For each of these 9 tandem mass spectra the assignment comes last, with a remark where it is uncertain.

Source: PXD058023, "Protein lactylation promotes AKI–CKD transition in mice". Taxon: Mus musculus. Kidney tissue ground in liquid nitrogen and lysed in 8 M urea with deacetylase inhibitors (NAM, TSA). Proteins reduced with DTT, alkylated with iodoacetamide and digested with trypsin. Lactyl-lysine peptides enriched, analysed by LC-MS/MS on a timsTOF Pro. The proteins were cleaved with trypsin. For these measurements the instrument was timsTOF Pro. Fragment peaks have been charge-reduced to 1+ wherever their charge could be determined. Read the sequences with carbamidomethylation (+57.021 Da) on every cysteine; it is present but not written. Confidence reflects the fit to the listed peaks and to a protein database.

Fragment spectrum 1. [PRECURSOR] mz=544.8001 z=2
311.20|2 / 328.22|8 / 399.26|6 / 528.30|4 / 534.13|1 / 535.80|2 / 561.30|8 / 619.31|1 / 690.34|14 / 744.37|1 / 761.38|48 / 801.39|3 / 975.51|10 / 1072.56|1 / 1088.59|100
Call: LK[hydroxyisobutyryl]AEGSEIR [fairly confident, 90%]
Formula: C46H81N13O17; Residues the ladder does not order: G5-E7, I8-R9
Marked peaks:
y5 561.30
y6 690.34
y7 761.38
y8 975.51
b2 328.22
b3 399.26
b4 528.30
b7 801.39
b2-NH3 311.20
precursor 1088.59

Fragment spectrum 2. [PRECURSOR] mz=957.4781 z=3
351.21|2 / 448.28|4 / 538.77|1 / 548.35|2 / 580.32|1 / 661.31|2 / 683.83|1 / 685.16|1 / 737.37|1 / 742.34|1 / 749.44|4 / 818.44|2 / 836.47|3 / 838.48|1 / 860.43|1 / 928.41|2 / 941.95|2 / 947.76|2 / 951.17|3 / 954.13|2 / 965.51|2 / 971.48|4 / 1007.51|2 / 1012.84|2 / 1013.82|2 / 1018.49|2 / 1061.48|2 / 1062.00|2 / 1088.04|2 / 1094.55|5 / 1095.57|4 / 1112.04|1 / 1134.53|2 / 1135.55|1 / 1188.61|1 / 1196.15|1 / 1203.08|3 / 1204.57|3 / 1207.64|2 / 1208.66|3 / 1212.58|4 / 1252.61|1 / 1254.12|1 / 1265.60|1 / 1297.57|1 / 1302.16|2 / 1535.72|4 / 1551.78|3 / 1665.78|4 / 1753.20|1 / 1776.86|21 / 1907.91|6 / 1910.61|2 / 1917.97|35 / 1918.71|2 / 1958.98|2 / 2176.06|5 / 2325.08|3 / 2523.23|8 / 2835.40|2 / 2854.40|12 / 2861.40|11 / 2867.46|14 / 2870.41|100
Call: NREELDK[hydroxyisobutyryl]YWSQQIEESTTVVTTK [tentative, 40%]
Marked peaks:
y4 448.28
y7 749.44
y8 836.47
y9 965.51
y10 1094.55
y11 1207.64
b7 971.48
b8 1134.53
b11 1535.72
b13 1776.86
b16++ 1061.48
y10-H2O++ 538.77
y15-NH3++ 860.43
y16-NH3++ 941.95
b19-H2O++ 1203.08
b20-H2O++ 1252.61
precursor 2870.41

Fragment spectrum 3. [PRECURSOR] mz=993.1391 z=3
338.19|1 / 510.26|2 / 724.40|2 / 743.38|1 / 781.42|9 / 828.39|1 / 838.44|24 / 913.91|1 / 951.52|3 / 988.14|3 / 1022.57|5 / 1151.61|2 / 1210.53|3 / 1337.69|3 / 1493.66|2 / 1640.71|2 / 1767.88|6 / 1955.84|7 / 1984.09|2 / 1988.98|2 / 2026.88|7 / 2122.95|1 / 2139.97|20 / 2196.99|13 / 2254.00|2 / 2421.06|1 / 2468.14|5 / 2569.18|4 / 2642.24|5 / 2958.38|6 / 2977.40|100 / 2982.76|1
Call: SQHVQVEEGSEPDAFWEALGGK[hydroxyisobutyryl]TAYR [tentative, 40%]
Marked peaks:
y4 510.26
y5 724.40
y6 781.42
y7 838.44
y8 951.52
y9 1022.57
y10 1151.61
y11 1337.69
y15 1767.88
b11 1210.53
b14 1493.66
b15 1640.71
b16++ 913.91
b17 1955.84
b18 2026.88
b19 2139.97
b20 2196.99
b21 2254.00
b22 2468.14
b23 2569.18
b19-NH3 2122.95
precursor 2977.40

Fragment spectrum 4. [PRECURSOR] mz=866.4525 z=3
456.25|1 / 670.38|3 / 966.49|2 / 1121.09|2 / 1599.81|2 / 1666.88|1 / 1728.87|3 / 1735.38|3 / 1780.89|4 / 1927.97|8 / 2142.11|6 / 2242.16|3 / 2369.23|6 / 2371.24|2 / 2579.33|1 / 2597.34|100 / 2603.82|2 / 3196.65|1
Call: VEQVK[hydroxyisobutyryl]FDALTM[Oxidation]HVQPQVAAQQK [tentative, 40%]
Marked peaks:
y16 1780.89
y17 1927.97
y18 2142.11
y19++ 1121.09
y20 2369.23
b4 456.25
b5 670.38
b14 1728.87
precursor 2597.34

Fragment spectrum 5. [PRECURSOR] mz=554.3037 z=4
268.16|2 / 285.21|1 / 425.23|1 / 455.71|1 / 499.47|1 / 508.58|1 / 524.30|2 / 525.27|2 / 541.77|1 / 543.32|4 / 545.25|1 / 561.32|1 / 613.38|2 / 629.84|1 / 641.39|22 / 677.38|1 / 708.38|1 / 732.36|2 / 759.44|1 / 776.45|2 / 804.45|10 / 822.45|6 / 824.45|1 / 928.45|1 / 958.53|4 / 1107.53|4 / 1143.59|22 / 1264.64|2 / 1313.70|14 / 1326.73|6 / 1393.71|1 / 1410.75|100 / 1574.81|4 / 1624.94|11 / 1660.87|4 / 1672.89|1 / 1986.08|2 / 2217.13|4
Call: VEK[hydroxyisobutyryl]VVYPGLPSHPQHELAK [doubtful, 35%]
Marked peaks:
y7 822.45
y10 1143.59
y12 1313.70
y13 1410.75
y14+++ 525.27
y15 1672.89
y17 1986.08
b5 641.39
b6 804.45
b8 958.53
y13-NH3 1393.71
b4-H2O 524.30

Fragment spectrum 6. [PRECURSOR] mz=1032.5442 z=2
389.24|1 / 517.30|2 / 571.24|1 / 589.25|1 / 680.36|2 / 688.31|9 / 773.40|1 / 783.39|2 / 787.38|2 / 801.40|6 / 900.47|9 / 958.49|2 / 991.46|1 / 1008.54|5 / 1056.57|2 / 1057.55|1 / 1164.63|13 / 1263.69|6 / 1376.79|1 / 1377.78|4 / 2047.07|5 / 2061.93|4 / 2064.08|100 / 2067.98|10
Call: IDSGSEVIVGVNK[hydroxyisobutyryl]YQLEK [tentative, 40%]
Marked peaks:
y3 389.24
y4 517.30
y5 680.36
y7 1008.54
y9 1164.63
y10 1263.69
y11 1376.79
b6 589.25
b7 688.31
b8 801.40
b9 900.47
b11 1056.57
b6-H2O 571.24
b8-H2O 783.39
precursor 2064.08

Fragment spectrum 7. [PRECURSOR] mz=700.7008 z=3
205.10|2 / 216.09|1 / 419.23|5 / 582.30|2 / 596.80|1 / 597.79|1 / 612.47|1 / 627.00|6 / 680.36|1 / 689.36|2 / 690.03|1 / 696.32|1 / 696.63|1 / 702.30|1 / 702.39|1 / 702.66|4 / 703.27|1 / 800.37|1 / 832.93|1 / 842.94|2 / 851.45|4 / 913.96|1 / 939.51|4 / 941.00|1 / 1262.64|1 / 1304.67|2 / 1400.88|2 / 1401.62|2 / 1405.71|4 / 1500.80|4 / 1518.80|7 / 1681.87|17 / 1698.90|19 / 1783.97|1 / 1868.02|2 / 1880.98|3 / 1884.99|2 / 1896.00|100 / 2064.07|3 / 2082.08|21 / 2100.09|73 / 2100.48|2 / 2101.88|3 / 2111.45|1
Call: NTSSNRPLSPHLTIYK[hydroxyisobutyryl]W [tentative, 40%]
Marked peaks:
y1 205.10
y2 419.23
y3 582.30
y15 1884.99
b2 216.09
b12 1304.67
b13 1405.71
b14 1518.80
b15 1681.87
b16 1896.00
b14-H2O 1500.80
b15-NH3++ 832.93
b16-H2O++ 939.51
precursor 2100.09

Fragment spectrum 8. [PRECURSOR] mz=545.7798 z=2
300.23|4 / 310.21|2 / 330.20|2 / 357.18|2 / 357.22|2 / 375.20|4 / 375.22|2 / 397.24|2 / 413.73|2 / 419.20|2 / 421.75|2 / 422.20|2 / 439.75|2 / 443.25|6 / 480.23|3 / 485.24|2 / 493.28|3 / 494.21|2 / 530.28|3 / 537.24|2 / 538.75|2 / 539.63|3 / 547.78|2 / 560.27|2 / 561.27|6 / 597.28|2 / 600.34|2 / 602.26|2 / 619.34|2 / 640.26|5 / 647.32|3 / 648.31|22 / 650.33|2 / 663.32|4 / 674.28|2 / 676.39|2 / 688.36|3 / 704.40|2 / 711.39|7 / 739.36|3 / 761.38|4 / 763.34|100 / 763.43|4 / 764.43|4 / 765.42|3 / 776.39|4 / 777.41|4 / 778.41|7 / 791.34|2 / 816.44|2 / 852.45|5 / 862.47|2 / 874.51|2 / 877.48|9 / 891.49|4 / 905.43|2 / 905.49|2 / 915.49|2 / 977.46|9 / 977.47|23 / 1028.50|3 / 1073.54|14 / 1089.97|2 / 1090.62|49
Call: LK[hydroxyisobutyryl]DSWAER [fairly confident, 90%]
Formula: C48H75N13O16; Residues the ladder does not order: A6-R8
Marked peaks:
y3 375.20
y4 561.27
y5 648.31
y6 763.34
y7 977.47
b3 443.25
b4 530.28
y7-H2O++ 480.23
b2-H2O 310.21
a2 300.23

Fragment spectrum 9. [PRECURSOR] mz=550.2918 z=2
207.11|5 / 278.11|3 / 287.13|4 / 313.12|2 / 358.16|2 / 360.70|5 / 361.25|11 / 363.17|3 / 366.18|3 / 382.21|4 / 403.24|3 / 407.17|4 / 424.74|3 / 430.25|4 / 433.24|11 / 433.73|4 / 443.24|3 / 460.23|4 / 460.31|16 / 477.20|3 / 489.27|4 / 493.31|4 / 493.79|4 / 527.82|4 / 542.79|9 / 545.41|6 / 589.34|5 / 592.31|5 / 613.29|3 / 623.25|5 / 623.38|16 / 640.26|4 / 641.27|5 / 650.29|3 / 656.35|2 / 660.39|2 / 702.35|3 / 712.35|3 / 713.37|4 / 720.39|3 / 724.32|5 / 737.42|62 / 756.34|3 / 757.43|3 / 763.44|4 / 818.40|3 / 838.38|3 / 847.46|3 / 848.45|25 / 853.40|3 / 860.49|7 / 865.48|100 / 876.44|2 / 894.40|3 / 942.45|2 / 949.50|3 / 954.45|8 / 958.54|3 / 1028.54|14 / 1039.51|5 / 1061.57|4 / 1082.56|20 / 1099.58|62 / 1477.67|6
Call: AYQNYVK[hydroxyisobutyryl]K [fairly confident, 85%]; else AYQNYVKK[hydroxyisobutyryl] [doubtful, 5%]
Positional isomers that this scan does not fully resolve.
Formula: C51H78N12O15; Residues the ladder does not order: K7-K8
Marked peaks (first sequence):
y2 361.25
y3 460.31
y4 623.38
y5 737.42
y6 865.48
y6++ 433.24
y7 1028.54
b3 363.17
b4 477.20
b5 640.26
y5-NH3 720.39
y5-NH3++ 360.70
y6-NH3 848.45
b5-NH3 623.25
a2 207.11
precursor 1099.58
int. NY 278.11